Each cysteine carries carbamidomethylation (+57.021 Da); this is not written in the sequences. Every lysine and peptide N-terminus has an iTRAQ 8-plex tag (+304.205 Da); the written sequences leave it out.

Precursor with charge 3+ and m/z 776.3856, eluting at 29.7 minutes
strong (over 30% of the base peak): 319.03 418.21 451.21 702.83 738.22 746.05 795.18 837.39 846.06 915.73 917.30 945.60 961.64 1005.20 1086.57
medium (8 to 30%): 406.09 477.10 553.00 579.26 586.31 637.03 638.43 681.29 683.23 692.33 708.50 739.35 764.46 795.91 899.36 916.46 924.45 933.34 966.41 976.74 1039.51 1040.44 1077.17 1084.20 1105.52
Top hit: LPAWGFEQQEVTCASSGR
Chance of being right: 99%
Modified residues: only the fixed ones
Chemical formula: C94[13C]7H155N28[15N]O32S
Theoretical neutral mass: 2326.1319 Da
Mass error: +1.3 ppm
Intensity explained: 59%
Cleavages seen: 11 of 17
From protein: Dolichyl-phosphate-mannose--protein mannosyltransferase 1 (PMT1, P33775)
Protein positions: 486-503
Precursor neutral mass: 2326.135 Da
Fragment annotation:
  319.03 y(3) +SGR
  406.09 y(4) +S
  477.10 y(5) +A
  637.03 y(6) +C
  738.22 y(7) +T
  837.39 y(8) +V
  966.41 y(9) +E
  418.21 b(1) +L
  586.31 b(3) +PA
  1105.52 b(7)
  681.29 b(9)^2 +QQ
  746.05 b(10)^2 +E
  795.18 b(11)^2 +V
  846.06 b(12)^2 +T
  961.64 b(14)^2 +CA
  1005.20 b(15)^2 +S
  1077.17 b(17)^2 +SG
  1039.51 b(16)-H2O^2
  739.35 y(7) isotope

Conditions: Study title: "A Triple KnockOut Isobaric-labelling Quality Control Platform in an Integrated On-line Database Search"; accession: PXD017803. This sample is of Saccharomyces cerevisiae origin. Yeast digests labelled with TMTpro following the SL-TMT protocol; analysed on Orbitrap Fusion/Fusion Lumos by real-time search SPS-MS3 or high-resolution MS2. Protease: trypsin. Ions fragmented via CID. Fragment tolerance: 0.5 m/z.